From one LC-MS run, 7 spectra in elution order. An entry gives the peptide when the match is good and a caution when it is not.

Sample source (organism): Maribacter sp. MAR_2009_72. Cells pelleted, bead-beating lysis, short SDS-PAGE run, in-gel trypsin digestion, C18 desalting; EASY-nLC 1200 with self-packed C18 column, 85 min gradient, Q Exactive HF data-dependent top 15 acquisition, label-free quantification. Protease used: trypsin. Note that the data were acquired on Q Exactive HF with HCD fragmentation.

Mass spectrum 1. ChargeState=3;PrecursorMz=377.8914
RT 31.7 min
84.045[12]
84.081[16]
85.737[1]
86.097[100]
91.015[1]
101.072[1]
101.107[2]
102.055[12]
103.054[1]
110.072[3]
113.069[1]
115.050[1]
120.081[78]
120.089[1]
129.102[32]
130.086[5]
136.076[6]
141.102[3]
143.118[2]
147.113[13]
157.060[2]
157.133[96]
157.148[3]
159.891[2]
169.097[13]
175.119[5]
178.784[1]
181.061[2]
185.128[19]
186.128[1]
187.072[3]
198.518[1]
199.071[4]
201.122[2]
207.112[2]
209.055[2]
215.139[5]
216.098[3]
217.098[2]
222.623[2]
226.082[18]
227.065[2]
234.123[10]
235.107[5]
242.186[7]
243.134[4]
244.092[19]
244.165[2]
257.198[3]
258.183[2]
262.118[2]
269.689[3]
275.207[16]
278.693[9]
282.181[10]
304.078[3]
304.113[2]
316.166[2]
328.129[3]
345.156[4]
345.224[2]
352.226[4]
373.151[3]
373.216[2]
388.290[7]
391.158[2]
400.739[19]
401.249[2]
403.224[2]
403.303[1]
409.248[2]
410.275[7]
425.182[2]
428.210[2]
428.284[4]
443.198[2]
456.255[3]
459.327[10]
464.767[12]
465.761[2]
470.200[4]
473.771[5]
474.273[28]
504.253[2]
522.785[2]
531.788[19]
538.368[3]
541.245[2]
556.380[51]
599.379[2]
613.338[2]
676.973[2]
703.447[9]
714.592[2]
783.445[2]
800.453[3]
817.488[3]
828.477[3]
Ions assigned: 147.113 [y1 +K], 275.207 [y2 +K], 388.290 [y3 +I], 459.327 [y4 +A], 556.380 [y5 +P], 278.693 [y5(2+)], 703.447 [y6 +F], 352.226 [y6(2+)], 817.488 [y7 +N], 409.248 [y7(2+)], 473.771 [y8(2+) +E], 185.128 [b2 +AI], 428.210 [b4 +EN], 129.102 [y1-H2O], 130.086 [y1-NH3], 257.198 [y2-H2O], 258.183 [y2-NH3], 400.739 [y7-NH3(2+)], 464.767 [y8-H2O(2+)], 157.133 [a2], 141.102 [int PA-CO], 169.097 [int PA], 215.139 [int IE-CO], 216.098 [int EN-CO], 226.082 [int EN-H2O], 234.123 [int NF-CO], 242.186 [int IK], 243.134 [int IE], 244.092 [int EN], 262.118 [int NF], 282.181 [int PAI], 316.166 [int FPA], 373.151 [int ENF-H2O], 391.158 [int ENF], 410.275 [int PAIK], 84.045 [immonium E-H2O], 84.081 [immonium K-NH3], 86.097 [immonium L/I], 101.107 [immonium K], 102.055 [immonium E], 120.081 [immonium F], 474.273 [y8(2+) isotope]
Best match: AIENFPAIKK at M+1 70%; else ALENFPAIKK at M+1 30%
Mass alone cannot separate the I and L versions.

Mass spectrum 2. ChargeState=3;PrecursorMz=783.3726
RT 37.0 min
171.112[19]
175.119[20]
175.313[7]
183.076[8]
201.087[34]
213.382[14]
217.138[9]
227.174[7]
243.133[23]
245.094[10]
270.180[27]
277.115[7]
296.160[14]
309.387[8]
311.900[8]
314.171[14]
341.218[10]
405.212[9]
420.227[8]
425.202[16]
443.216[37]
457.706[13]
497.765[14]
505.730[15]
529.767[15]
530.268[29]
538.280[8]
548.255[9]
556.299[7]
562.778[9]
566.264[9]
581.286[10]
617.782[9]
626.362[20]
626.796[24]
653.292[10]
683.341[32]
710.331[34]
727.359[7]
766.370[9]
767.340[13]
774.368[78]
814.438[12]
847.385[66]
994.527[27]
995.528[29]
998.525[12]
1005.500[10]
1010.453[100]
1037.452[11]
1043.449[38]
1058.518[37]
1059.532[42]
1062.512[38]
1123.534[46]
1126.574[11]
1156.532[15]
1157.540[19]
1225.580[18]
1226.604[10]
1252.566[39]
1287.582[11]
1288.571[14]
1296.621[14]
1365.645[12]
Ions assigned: 626.362 [y5], 814.438 [y7 +ST], 1058.518 [y9 +PM[Oxidation]], 529.767 [y9(2+)], 566.264 [b6], 653.292 [b7 +S], 767.340 [b8 +N], 457.706 [b9(2+) +F], 1043.449 [b10 +E], 1156.532 [b11 +I], 1287.582 [b12 +M], 994.527 [y9-CH4SO], 497.765 [y9-CH4SO(2+)], 548.255 [b6-H2O], 530.268 [y9(2+) isotope], 995.528 [y9-CH4SO isotope], 1157.540 [b11 isotope]
Best match: HGANSVSNFEIMPM[Oxidation]STPERPK at M+3 90%
PTMs: oxidation on M14 | Explained intensity: 24% | Residues the ladder does not order: H1-V6, P13-M14, S15-T16, P17-K21

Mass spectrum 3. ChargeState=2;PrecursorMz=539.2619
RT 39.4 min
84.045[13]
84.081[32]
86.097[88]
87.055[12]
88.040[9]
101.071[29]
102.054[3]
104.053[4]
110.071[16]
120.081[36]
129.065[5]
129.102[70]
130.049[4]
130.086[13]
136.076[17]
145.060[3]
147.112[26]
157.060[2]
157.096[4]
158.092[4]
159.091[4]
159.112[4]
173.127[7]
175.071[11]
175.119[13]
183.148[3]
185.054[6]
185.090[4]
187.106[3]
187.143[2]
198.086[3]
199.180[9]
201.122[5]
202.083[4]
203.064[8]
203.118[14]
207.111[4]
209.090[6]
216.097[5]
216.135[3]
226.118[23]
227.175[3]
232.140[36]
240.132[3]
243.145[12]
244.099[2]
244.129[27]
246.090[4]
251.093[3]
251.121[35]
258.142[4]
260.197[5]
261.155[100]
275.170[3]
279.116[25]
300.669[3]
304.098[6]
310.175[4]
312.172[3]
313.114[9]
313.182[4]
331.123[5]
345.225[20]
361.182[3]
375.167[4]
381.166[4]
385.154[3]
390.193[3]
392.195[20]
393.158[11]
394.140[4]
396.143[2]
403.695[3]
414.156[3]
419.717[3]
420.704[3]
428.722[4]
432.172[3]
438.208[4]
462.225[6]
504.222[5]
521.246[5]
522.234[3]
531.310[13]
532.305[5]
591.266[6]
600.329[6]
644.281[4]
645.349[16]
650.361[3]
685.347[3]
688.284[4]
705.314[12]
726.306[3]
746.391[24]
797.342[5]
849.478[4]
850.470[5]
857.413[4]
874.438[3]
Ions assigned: 175.119 [y1 +R], 232.140 [y2 +G], 345.225 [y3 +I], 531.310 [y4 +W], 645.349 [y5 +N], 746.391 [y6 +T], 874.438 [y7 +Q], 203.064 [b2 +DS], 331.123 [b3 +Q], 432.172 [b4 +T], 158.092 [y1-NH3], 857.413 [y7-NH3], 428.722 [y7-H2O(2+)], 185.054 [b2-H2O], 313.114 [b3-H2O], 414.156 [b4-H2O], 88.040 [a1], 175.071 [a2], 84.045 [immonium Q-NH3], 86.097 [immonium L/I], 87.055 [immonium N], 101.071 [immonium Q], 159.091 [immonium W]
Best match: DSQTNWIGR at M+1 99%
PTMs: none | Explained intensity: 32% | Residues the ladder does not order: D1-S2

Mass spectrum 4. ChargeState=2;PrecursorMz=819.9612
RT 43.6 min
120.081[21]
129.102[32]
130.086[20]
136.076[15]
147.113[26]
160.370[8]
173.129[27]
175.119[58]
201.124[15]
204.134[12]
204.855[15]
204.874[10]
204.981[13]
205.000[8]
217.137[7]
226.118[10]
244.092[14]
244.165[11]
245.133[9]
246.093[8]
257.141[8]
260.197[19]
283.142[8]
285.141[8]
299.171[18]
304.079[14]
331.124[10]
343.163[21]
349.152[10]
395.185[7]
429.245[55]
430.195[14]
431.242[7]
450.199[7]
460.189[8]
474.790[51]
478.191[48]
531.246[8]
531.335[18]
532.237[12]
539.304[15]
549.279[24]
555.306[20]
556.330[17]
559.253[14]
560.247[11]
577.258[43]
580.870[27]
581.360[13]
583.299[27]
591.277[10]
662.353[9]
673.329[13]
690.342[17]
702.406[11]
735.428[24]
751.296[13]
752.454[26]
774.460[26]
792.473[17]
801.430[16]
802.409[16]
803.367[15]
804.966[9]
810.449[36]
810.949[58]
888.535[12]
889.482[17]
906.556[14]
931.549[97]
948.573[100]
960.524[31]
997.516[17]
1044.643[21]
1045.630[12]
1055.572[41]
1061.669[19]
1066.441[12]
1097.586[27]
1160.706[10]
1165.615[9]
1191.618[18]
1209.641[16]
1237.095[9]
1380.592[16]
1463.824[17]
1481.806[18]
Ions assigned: 175.119 [y1 +R], 556.330 [y4 +PQR], 752.454 [y6 +PV], 948.573 [y8 +PV], 474.790 [y8(2+)], 1061.669 [y9 +I], 531.335 [y9(2+)], 1160.706 [y10 +V], 580.870 [y10(2+)], 702.406 [y12(2+) +NE], 349.152 [b3 +FSN], 478.191 [b4 +E], 577.258 [b5 +V], 690.342 [b6 +I], 1463.824 [b13], 539.304 [y4-NH3], 735.428 [y6-NH3], 931.549 [y8-NH3], 1044.643 [y9-NH3], 460.189 [b4-H2O], 559.253 [b5-H2O], 673.329 [b6-NH3], 450.199 [a4], 662.353 [a6], 810.449 [precursor-H2O(2+)], 810.949 [precursor-NH3(2+)], 226.118 [int PQ], 244.092 [int NE], 331.124 [int SNE], 343.163 [int NEV], 430.195 [int SNEV], 120.081 [immonium F]
Best match: FSNEVIPVPVPQRR at M+1 99%
PTMs: none | Explained intensity: 50% | Residues the ladder does not order: F1-S2, P7-V8, P9-V10, P11-R13

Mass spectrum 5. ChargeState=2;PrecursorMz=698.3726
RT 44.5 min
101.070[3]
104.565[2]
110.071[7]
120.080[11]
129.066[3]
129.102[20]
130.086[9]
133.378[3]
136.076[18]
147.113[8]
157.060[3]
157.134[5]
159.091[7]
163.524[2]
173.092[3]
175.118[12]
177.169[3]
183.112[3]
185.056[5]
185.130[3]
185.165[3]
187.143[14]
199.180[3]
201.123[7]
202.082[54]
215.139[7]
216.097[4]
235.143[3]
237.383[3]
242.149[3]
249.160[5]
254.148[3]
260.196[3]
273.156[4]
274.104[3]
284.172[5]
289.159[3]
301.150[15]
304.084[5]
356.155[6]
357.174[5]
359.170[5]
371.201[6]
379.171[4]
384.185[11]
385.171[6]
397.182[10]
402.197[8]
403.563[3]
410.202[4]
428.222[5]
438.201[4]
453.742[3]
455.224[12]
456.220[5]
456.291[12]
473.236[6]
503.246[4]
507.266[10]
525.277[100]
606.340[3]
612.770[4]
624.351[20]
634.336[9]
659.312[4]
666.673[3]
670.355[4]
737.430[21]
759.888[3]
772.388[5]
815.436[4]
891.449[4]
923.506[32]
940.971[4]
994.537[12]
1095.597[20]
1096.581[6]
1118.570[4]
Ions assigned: 147.113 [y1 +K], 284.172 [y2 +H], 371.201 [y3 +S], 428.222 [y4 +G], 525.277 [y5 +P], 624.351 [y6 +V], 737.430 [y7 +L], 923.506 [y8 +W], 994.537 [y9 +A], 1095.597 [y10 +T], 202.082 [b2 +SN], 301.150 [b3 +V], 402.197 [b4 +T], 473.236 [b5 +A], 659.312 [b6 +W], 772.388 [b7 +L], 129.102 [y1-H2O], 130.086 [y1-NH3], 507.266 [y5-H2O], 606.340 [y6-H2O], 453.742 [y8-NH3(2+)], 185.056 [b2-NH3], 384.185 [b4-H2O], 385.171 [b4-NH3], 455.224 [b5-H2O], 273.156 [a3], 173.092 [int TA], 183.112 [int VT-H2O], 201.123 [int VT], 254.148 [int VPG], 359.170 [int TAW], 379.171 [int PGSH], 110.071 [immonium H], 159.091 [immonium W]
Best match: SNVTAWLVPGSHK 99%
PTMs: none | Explained intensity: 66% | Termini: one end was not made by the enzyme | Residues the ladder does not order: S1-N2

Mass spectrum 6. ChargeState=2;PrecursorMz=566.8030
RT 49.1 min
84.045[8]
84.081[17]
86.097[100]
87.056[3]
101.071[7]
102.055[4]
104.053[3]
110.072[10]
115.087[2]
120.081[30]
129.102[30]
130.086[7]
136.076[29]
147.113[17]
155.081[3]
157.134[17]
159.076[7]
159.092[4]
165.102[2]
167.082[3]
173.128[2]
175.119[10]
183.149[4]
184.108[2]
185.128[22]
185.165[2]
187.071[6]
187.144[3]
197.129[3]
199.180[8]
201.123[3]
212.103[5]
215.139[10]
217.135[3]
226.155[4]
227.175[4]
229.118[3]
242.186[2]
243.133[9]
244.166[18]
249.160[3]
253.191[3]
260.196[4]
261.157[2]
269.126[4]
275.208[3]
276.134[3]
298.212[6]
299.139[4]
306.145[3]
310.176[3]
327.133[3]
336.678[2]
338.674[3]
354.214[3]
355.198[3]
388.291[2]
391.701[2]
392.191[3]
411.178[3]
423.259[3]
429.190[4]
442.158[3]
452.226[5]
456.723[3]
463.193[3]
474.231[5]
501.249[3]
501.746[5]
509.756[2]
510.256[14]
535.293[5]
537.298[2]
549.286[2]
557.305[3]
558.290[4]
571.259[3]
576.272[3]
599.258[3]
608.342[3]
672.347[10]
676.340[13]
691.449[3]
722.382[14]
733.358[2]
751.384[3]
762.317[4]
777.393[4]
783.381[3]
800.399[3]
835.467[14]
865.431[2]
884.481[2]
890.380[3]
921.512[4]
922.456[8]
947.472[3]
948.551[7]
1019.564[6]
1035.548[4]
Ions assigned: 147.113 [y1 +K], 275.208 [y2 +K], 388.291 [y3 +L], 691.449 [y6 +FGV], 921.512 [y8 +DD], 1035.548 [y9 +N], 212.103 [b2 +PN], 327.133 [b3 +D], 442.158 [b4 +D], 129.102 [y1-H2O], 130.086 [y1-NH3], 184.108 [a2], 299.139 [a3], 558.290 [precursor-NH3(2+)], 84.081 [immonium K-NH3], 86.097 [immonium L/I], 87.056 [immonium N], 120.081 [immonium F]
Best match: PNDDFGVLKK 85%
PTMs: none | Explained intensity: 36% | Termini: one end was not made by the enzyme | Residues the ladder does not order: F5-V7

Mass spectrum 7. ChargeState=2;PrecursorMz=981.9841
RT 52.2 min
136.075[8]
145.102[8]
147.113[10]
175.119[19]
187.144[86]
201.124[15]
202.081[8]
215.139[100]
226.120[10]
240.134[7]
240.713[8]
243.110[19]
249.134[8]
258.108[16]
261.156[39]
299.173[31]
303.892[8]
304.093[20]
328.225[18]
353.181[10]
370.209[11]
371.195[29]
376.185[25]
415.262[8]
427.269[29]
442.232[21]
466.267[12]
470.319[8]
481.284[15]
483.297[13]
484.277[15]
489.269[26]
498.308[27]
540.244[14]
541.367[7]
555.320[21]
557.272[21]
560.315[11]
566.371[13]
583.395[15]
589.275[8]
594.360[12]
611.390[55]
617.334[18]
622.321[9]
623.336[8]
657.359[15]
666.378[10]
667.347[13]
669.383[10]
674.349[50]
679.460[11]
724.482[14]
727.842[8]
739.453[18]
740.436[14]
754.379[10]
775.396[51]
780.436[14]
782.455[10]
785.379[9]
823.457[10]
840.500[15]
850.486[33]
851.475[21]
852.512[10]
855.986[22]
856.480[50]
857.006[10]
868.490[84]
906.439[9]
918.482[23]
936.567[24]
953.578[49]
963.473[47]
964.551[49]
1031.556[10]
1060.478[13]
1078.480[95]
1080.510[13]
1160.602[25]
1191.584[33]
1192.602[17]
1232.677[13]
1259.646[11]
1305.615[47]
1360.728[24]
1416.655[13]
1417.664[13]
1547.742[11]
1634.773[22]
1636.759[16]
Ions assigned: 147.113 [y1 +K], 261.156 [y2 +N], 376.185 [y3 +D], 489.269 [y4 +L], 560.315 [y5 +A], 617.334 [y6 +G], 674.349 [y7 +G], 775.396 [y8 +T], 906.439 [y9 +M], 963.473 [y10 +G], 1078.480 [y11 +D], 1191.584 [y12 +I], 1305.615 [y13 +N], 1547.742 [y15 +NQ], 1634.773 [y16 +S], 215.139 [b2 +TI], 328.225 [b3 +I], 415.262 [b4 +S], 657.359 [b6 +NQ], 1060.478 [y11-H2O], 1416.655 [y14-NH3], 754.379 [b7-NH3], 187.144 [a2], 299.173 [int GGAL], 1417.664 [y14-NH3 isotope]
Best match: TIISNQNIDGMTGGALDNK at M+1 99%
PTMs: none | Explained intensity: 40% | Residues the ladder does not order: T1-I2, N5-Q6